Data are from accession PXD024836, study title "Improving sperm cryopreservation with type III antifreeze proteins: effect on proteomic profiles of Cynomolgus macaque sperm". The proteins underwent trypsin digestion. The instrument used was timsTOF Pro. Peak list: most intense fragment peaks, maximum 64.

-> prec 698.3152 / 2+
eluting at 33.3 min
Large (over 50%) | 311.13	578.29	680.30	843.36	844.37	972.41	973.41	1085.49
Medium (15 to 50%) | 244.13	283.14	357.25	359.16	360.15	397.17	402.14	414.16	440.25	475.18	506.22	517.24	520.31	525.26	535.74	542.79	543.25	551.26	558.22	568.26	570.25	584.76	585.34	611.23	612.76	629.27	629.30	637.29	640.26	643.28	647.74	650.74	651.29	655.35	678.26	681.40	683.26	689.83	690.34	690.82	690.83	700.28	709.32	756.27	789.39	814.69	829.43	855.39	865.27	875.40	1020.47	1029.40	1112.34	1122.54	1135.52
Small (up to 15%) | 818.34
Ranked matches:
#1 FYLEYYNNNR (99%)
Elemental formula: C65H86N16O19
Calculated monoisotopic mass: 1394.6255 Da
Precursor error: -6.9 ppm
Intensity explained: 24%
Backbone bonds with an ion: 5 of 9
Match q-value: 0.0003
Observed mass: 1394.616 Da
Order not fixed by the main ion series: F1-Y2, N7-R10
What each peak is:
mz,ion
283.14,a2
311.13,b2
517.24,y4
543.25,y8^2
680.30,y5
843.36,y6
972.41,y7
1085.49,y8